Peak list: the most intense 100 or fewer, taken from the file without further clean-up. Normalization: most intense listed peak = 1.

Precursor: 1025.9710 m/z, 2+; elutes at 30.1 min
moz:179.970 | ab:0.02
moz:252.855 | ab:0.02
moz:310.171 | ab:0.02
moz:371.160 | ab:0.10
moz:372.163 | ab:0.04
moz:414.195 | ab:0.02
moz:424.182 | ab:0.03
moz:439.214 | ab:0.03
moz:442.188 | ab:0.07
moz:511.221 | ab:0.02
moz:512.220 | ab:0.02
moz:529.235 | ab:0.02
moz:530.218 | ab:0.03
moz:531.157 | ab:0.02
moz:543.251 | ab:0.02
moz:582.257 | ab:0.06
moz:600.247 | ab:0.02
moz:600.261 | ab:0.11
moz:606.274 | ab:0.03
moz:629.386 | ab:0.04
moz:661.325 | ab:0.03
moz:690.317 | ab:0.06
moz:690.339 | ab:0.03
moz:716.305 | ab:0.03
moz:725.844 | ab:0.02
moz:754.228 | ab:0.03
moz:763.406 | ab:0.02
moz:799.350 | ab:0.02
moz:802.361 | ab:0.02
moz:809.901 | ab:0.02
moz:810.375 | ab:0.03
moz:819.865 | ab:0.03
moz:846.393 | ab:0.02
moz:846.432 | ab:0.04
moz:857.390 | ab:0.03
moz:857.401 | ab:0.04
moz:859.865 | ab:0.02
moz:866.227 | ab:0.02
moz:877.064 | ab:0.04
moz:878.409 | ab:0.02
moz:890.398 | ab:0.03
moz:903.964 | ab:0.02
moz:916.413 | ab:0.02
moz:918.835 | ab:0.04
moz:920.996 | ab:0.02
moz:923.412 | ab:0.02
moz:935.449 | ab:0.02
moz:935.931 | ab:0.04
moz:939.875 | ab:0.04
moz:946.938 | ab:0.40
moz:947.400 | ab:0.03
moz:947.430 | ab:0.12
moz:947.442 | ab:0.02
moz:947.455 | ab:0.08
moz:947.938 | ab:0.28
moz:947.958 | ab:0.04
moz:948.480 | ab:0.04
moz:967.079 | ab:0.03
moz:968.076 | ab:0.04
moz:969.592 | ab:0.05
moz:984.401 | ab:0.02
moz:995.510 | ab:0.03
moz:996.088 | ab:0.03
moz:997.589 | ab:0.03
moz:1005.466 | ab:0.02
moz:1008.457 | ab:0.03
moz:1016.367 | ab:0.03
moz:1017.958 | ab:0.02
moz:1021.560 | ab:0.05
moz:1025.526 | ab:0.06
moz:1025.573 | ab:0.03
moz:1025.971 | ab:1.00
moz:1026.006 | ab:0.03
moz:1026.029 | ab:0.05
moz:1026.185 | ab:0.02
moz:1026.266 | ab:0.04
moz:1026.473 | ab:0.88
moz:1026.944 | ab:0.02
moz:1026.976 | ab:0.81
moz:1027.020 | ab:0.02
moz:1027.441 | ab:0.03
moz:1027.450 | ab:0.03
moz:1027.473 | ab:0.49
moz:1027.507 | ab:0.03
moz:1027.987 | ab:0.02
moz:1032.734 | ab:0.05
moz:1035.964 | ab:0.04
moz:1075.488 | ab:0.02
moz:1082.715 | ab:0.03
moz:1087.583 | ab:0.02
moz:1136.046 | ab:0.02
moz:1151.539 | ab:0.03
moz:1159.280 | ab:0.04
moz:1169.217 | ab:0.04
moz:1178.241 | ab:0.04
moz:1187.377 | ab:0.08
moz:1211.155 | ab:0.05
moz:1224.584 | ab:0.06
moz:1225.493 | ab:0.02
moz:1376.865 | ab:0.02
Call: SAPSADAPMFVMGVNHEKY
Reliability: 0.99
Mods: none; Chemical formula: C90H135N23O28S2; Explained intensity: 26%; Residues the ladder does not order: S1-A2, P3-A5, P8-V14, N15-H16
Fragment annotation:
| m/z | ion |
|---|---|
| 310.171 | y2 |
| 414.195 | b5 |
| 439.214 | y3 |
| 511.221 | b6-H2O |
| 529.235 | b6 |
| 582.257 | b7-H2O |
| 600.261 | b7 |
| 606.274 | internal-PMFVM |
| 690.317 | y5 |
| 810.375 | y14-H2O++ |
| 846.393 | y15-NH3++ |
| 935.449 | b18++ |
| 946.938 | y17++ |
| 947.442 | y17++ iso1 |
| 1025.971 | precursor++ |

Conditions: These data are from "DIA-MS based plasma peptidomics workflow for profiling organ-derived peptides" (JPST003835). Biological source: Mus musculus. The sample: material: muscle; extract: endogenous peptide extract. No protease was used to prepare these peptides. Instrument for these spectra: timsTOF HT.